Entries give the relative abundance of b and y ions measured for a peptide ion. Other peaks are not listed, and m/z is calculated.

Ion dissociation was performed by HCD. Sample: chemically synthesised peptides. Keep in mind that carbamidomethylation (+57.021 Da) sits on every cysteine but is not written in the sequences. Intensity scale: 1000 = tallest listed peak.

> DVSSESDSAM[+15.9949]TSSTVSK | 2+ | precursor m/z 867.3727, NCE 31
```
- 147.113 | 114 [y1+]
- 215.103 | 809 [b2+]
- 234.145 | 603 [y2+]
- 302.135 | 300 [b3+]
- 333.213 | 142 [y3+]
- 434.261 | 190 [y4+]
- 518.209 | 100 [b5+]
- 521.293 | 189 [y5+]
- 608.325 | 335 [y6+]
- 709.373 | 452 [y7+]
- 716.809 | 111 [y14++]
- 856.408 | 315 [y8+]
- 927.445 | 372 [y9+]
- 1014.477 | 542 [y10+]
- 1129.504 | 498 [y11+]
- 1216.536 | 1000 [y12+]
- 1432.611 | 143 [y14+]
```

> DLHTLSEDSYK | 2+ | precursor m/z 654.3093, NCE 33
```
- 147.113 | 1000 [y1+]
- 229.118 | 101 [b2+]
- 310.176 | 184 [y2+]
- 366.177 | 468 [b3+]
- 397.208 | 252 [y3+]
- 467.225 | 197 [b4+]
- 512.235 | 137 [y4+]
- 540.254 | 551 [y9++]
- 580.309 | 86 [b5+]
- 596.796 | 69 [y10++]
- 728.310 | 287 [y6+]
- 841.394 | 296 [y7+]
- 911.411 | 71 [b8+]
- 942.441 | 608 [y8+]
- 998.443 | 51 [b9+]
```

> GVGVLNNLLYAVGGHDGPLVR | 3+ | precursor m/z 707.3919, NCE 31
```
- 157.097 | 133 [b2+]
- 175.119 | 188 [y1+]
- 214.119 | 232 [b3+]
- 313.187 | 184 [b4+]
- 454.241 | 74 [y9++]
- 503.775 | 55 [y10++]
- 539.294 | 78 [y11++]
- 541.346 | 141 [y5+]
- 620.825 | 189 [y12++]
- 656.373 | 70 [y6+]
- 677.367 | 382 [y13++]
- 733.909 | 181 [y14++]
- 790.931 | 217 [y15++]
- 793.432 | 89 [y7+]
- 847.952 | 567 [y16++]
- 867.452 | 99 [b18++]
- 904.494 | 1000 [y17++]
- 907.474 | 266 [y9+]
- 954.029 | 113 [y18++]
- 982.539 | 392 [y19++]
- 1006.543 | 99 [y10+]
- 1077.580 | 164 [y11+]
- 1240.643 | 166 [y12+]
- 1353.727 | 83 [y13+]
```

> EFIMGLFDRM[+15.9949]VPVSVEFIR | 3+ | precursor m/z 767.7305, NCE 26
```
- 175.119 | 64 [y1+]
- 277.118 | 446 [b2+]
- 390.202 | 256 [b3+]
- 435.271 | 50 [y3+]
- 473.771 | 451 [y8++]
- 521.243 | 64 [b4+]
- 555.276 | 25 [b9++]
- 564.314 | 72 [y4+]
- 628.794 | 142 [b10++]
- 663.382 | 79 [y5+]
- 674.874 | 47 [y11++]
- 678.328 | 76 [b11++]
- 726.854 | 18 [b12++]
- 732.387 | 148 [y12++]
- 750.414 | 364 [y6+]
- 805.922 | 355 [y13++]
- 849.483 | 90 [y7+]
- 862.464 | 129 [y14++]
- 890.974 | 938 [y15++]
- 946.536 | 1000 [y8+]
- 956.495 | 860 [y16++]
- 1013.037 | 453 [y17++]
- 1355.649 | 95 [b11+]
```

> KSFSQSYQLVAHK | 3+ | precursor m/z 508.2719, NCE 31
```
- 147.113 | 735 [y1+]
- 216.134 | 155 [b2+]
- 284.172 | 693 [y2+]
- 333.166 | 117 [b6++]
- 355.209 | 426 [y3+]
- 429.745 | 119 [y7++]
- 454.277 | 736 [y4+]
- 535.269 | 162 [b9++]
- 567.361 | 1000 [y5+]
- 578.293 | 398 [b5+]
- 584.803 | 169 [b10++]
- 665.325 | 836 [b6+]
- 695.420 | 560 [y6+]
- 697.857 | 369 [y12++]
- 828.389 | 443 [b7+]
- 858.483 | 273 [y7+]
- 945.515 | 168 [y8+]
- 956.447 | 197 [b8+]
```

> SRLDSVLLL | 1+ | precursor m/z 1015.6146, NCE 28
```
- 244.140 | 44 [b2+]
- 472.251 | 1000 [b4+]
- 559.283 | 75 [b5+]
- 658.352 | 106 [b6+]
- 771.436 | 214 [b7+]
- 884.520 | 516 [b8+]
```

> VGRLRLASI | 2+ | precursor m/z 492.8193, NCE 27
```
- 132.102 | 499 [y1+]
- 157.097 | 94 [b2+]
- 219.134 | 1000 [y2+]
- 290.171 | 103 [y3+]
- 291.695 | 497 [b5++]
- 313.198 | 424 [b3+]
- 348.237 | 186 [b6++]
- 383.756 | 254 [b7++]
- 414.774 | 120 [y7++]
- 427.272 | 571 [b8++]
- 443.285 | 141 [y8++]
- 559.356 | 228 [y5+]
- 672.440 | 736 [y6+]
```